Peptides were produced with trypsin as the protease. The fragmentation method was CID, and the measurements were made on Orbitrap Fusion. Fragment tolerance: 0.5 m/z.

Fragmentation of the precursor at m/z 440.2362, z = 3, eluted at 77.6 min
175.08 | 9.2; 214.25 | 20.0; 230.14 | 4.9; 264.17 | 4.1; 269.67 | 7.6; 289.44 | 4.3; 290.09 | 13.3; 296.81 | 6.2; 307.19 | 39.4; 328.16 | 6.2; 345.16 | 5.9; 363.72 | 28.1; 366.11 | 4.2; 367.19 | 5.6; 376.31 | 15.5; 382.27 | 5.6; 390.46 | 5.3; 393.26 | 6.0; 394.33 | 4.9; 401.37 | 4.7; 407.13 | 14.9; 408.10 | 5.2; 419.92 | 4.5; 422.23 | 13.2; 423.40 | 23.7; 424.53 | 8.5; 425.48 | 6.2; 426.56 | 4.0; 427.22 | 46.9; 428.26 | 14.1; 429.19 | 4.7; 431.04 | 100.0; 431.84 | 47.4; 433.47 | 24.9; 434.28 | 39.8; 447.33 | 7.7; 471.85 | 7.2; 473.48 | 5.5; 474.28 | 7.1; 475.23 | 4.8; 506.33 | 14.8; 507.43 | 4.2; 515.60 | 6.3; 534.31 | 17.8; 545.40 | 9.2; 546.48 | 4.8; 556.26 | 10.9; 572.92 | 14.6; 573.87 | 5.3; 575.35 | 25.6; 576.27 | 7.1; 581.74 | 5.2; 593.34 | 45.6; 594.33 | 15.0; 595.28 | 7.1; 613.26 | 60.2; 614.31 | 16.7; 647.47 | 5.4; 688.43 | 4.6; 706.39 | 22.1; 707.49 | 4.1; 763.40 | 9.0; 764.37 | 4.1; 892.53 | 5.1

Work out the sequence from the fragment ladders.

Precursor neutral mass is 1317.687 Da (m/z 440.2362, charge state 3+).

From the C-terminus, the y series, with water plus one proton (19.018) as its origin:
y1 175.08: +156.06 = R
y2 290.09: +115.01 = D
y3 427.22: +137.13 = H
y4 556.26: +129.04 = E
y5 613.26: +57.00 = G
From: last y ion; to: whole peptide (MH+); difference: 705.43 = residues not identified by this step

b series, read from the N-terminus, beginning at a proton (1.007):
b1 393.26: +392.25 = Y with the terminal +229.16
b2 506.33: +113.07 = L/I
b3 593.34: +87.01 = S
b4 706.39: +113.05 = L/I
b5 763.40: +57.01 = G
b6 892.53: +129.13 = E
MH+ minus water minus the last b ion: 408.15 = residues not identified by this step

(tmt)-YLSLGEHDR, calculated mass 1317.688 Da, is the peptide that was matched. Caveat: nothing in these steps tells L from I.

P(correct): 0.99
Labelled peaks: y1 = 175.08 | y3++ = 214.25 | y2 = 290.09 | y5++ = 307.19 | y6++ = 363.72 | b5++ = 382.27 | b1 = 393.26 | y7++ = 407.13 | y3 = 427.22 | y3 iso1 = 428.26 | precursor-H2O+++ = 434.28 | b2 = 506.33 | b2 iso1 = 507.43 | y4 = 556.26 | b8++ = 572.92 | b3-H2O = 575.35 | b3-H2O iso1 = 576.27 | b3 = 593.34 | b3 iso1 = 594.33 | y5 = 613.26 | y5 iso1 = 614.31 | b4-H2O = 688.43 | b4 = 706.39 | b4 iso1 = 707.49 | b5 = 763.40 | b5 iso1 = 764.37 | b6 = 892.53